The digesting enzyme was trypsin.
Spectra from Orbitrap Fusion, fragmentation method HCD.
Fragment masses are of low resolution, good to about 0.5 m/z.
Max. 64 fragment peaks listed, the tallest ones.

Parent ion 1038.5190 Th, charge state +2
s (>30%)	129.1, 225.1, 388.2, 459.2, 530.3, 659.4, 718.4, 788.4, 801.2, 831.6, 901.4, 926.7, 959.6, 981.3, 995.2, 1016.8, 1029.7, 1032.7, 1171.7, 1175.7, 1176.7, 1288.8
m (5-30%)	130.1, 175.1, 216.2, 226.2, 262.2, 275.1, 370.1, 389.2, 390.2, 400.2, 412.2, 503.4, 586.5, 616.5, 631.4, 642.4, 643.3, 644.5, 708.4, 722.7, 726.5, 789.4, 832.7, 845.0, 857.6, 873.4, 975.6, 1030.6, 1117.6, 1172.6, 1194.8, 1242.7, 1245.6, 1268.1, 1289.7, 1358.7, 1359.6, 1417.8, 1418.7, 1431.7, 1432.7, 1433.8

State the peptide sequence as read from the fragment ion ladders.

With a charge of 2+, the precursor at m/z 1038.5190 amounts to 2075.023 Da as a neutral molecule.

Take water plus a proton (19.018) as the start and read the y series from the C-terminus:
y1 175.1: +156.1 = R
y2 262.2: +87.1 = S
y3 390.2: +128.0 = K/Q
y4 503.4: +113.2 = L/I
y5 631.4: +128.0 = K/Q
y6 718.4: +87.0 = S
y7 831.6: +113.2 = L/I
y8 959.6: +128.0 = K/Q
y10 1175.7: +216.1 = a gap (could be C + L/I, or D + T, or E + S, in either order)
y11 1288.8: +113.1 = L/I
y12 1417.8: +129.0 = E
MH+ exceeds the last y ion by 658.2, corresponding to an open gap

b fragments, read from the N-terminus, starting with one proton (1.007):
b2 225.1: +224.1 = a gap (could be H + S, in either order)
b3 388.2: +163.1 = Y
b4 459.2: +71.0 = A
b5 530.3: +71.1 = A
b6 659.4: +129.1 = E
b7 788.4: +129.0 = E
b8 901.4: +113.0 = L/I
b10 1117.6: +216.2 = a gap (could be C + L/I, or D + T, or E + S, in either order)
b11 1245.6: +128.0 = K/Q
b12 1358.7: +113.1 = L/I

These singly charged ions give only part of the sequence: <224.1>YAAEEL<216.2>(K/Q)LS(K/Q)L(K/Q)SR. L is written for L/I.

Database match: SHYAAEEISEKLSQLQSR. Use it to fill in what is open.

224.1: SH, 224.091 by calculation
216.2: SE, 216.075 by calculation
Its calculated mass is 2075.028 Da, and the precursor gives 2075.023.

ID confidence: almost certain
Peak annotations: 175.1 y1, 262.2 y2, 390.2 y3, 503.4 y4, 631.4 y5, 718.4 y6, 831.6 y7, 959.6 y8, 1175.7 y10, 1288.8 y11, 1417.8 y12, 845.0 y15^2+, 926.7 y16^2+, 995.2 y17^2+, 225.1 b2, 388.2 b3, 459.2 b4, 530.3 b5, 659.4 b6, 788.4 b7, 901.4 b8, 1117.6 b10, 1245.6 b11, 1358.7 b12, 370.1 b3-H2O, 873.4 a8, 1029.7 p-H2O^2+, 389.2 b3 M+1, 789.4 b7 M+1, 832.7 y7 M+1, 1176.7 y10 M+1, 1289.7 y11 M+1, 1359.6 b12 M+1, 1418.7 y12 M+1